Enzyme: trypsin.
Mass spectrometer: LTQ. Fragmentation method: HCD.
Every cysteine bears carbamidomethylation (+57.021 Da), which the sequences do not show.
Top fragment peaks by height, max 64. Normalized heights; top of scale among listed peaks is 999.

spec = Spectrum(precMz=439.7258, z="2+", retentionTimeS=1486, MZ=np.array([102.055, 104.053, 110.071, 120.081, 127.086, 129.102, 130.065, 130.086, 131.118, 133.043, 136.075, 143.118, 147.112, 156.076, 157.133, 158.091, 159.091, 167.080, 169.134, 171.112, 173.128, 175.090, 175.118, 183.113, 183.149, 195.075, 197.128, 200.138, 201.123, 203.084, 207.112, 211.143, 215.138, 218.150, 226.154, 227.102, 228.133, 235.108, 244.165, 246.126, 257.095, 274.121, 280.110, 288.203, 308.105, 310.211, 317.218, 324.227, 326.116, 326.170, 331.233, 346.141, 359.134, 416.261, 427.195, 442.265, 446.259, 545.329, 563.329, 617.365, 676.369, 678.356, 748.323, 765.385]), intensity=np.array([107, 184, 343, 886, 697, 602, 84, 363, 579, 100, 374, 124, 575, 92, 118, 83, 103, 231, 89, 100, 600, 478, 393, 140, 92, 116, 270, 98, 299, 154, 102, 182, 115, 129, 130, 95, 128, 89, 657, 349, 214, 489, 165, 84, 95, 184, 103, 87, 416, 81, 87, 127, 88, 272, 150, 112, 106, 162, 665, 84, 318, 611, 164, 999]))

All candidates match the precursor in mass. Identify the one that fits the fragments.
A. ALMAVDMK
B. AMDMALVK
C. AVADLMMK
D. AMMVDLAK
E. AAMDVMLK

Choice D (AMMVDLAK).

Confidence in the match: 99%
Fragment ions:
m/z 104.053: M immonium
m/z 129.102: y1-18
m/z 130.086: y1-17
m/z 147.112: y1
m/z 175.090: a2
m/z 200.138: y2-18
m/z 201.123: y2-17
m/z 203.084: b2
m/z 218.150: y2
m/z 331.233: y3
m/z 446.259: y4
m/z 545.329: y5
m/z 676.369: y6